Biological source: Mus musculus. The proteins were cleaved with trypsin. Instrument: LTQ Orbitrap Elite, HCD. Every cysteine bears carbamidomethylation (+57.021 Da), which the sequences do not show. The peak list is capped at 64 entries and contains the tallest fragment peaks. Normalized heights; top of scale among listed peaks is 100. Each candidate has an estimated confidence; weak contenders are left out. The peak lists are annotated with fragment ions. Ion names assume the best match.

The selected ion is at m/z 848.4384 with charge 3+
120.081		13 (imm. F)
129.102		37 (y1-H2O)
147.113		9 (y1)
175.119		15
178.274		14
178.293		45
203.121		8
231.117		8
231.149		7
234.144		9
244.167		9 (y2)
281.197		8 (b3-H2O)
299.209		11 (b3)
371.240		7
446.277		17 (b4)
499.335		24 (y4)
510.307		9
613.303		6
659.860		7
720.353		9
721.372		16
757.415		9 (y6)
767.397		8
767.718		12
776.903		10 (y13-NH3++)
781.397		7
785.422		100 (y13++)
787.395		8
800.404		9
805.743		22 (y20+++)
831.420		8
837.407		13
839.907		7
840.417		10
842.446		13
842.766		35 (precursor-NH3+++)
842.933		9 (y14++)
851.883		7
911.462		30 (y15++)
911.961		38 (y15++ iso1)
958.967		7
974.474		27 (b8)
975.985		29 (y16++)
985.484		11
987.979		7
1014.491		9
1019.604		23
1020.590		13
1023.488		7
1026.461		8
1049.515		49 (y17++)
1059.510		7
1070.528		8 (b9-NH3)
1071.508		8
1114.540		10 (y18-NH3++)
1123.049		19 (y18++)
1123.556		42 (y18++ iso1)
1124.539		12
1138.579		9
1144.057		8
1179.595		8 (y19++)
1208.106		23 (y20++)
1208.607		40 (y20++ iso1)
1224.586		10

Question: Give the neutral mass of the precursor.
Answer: Computed: 2542.293 Da. Method: (m/z − 1.00728) × 3.

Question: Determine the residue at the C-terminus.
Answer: Lysine, symbol K.

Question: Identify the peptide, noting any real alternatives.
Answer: KGLFFEHDLRGQTQEEEVRPK, probability 0.99